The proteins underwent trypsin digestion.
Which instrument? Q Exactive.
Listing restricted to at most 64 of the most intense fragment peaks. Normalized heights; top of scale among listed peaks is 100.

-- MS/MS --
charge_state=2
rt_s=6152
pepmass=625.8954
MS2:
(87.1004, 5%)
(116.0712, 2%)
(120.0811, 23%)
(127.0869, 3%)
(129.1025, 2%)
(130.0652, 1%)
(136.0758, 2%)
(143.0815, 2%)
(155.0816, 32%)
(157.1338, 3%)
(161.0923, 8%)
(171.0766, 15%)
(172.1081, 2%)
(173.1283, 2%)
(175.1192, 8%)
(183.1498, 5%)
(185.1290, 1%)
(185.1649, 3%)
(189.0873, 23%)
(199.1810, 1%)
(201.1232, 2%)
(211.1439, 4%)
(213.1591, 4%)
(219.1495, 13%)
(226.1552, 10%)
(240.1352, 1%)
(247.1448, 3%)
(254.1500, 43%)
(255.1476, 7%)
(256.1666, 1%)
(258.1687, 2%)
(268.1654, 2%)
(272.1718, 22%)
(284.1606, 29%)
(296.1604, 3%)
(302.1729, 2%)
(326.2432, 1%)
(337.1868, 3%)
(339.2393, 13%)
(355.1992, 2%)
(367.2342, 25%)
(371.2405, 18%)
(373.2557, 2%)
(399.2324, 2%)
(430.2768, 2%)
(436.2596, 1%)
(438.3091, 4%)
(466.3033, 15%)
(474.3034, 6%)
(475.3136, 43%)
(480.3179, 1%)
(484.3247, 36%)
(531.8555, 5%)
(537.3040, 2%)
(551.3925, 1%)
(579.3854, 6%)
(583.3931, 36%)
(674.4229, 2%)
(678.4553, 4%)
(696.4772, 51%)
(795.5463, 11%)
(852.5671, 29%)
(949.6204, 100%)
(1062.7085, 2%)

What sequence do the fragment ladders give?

Converting the precursor at m/z 625.8954 (2+) to neutral mass gives 1249.776 Da.

y ions read from the C-terminal end; the starting point is water plus a proton (19.018):
y1 175.1192: +156.1014 = R
y2 272.1718: +97.0526 = P
y3 371.2405: +99.0687 = V
y4 484.3247: +113.0842 = L/I
y5 583.3931: +99.0684 = V
y6 696.4772: +113.0841 = L/I
y7 795.5463: +99.0691 = V
y8 852.5671: +57.0208 = G
y9 949.6204: +97.0533 = P
y10 1062.7085: +113.0881 = L/I
Mass difference, last y ion to MH+: 188.08 = a gap consistent with G + M, or S + T

b fragments, read from the N-terminus, starting with one proton (1.007):
b2 189.0873: +188.0800 = a gap consistent with G + M, or S + T
b3 302.1729: +113.0856 = L/I

That gives <gap 188.0800>LPGVLVLVPR; these steps do not settle the rest. Read L as L or I.

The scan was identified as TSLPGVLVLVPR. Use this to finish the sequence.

Gap 188.0800 -> TS (188.080)
Total: 1249.776 Da calculated, 1249.776 Da from the precursor.

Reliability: 0.99
Peak labels:
- y1, 175.1192
- y2, 272.1718
- y3, 371.2405
- y4, 484.3247
- y5, 583.3931
- y6, 696.4772
- y7, 795.5463
- y8, 852.5671
- y9, 949.6204
- y9^2+, 475.3136
- y10, 1062.7085
- y10^2+, 531.8555
- b2, 189.0873
- b3, 302.1729
- y2-17, 255.1476
- b2-18, 171.0766
- b3-18, 284.1606
- b6-18, 537.3040
- a2, 161.0923
- PG-28 internal, 127.0869
- PG internal, 155.0816
- SL-28 internal, 173.1283
- LP-28 internal, 183.1498
- VL-28 internal, 185.1649
- SL internal, 201.1232
- LP internal, 211.1439
- VL internal, 213.1591
- PGV internal, 254.1500
- LPG internal, 268.1654
- LVL internal, 326.2432
- SLPG internal, 355.1992
- LPGV internal, 367.2342
- PGVLV internal, 466.3033
- PGVLVL internal, 579.3854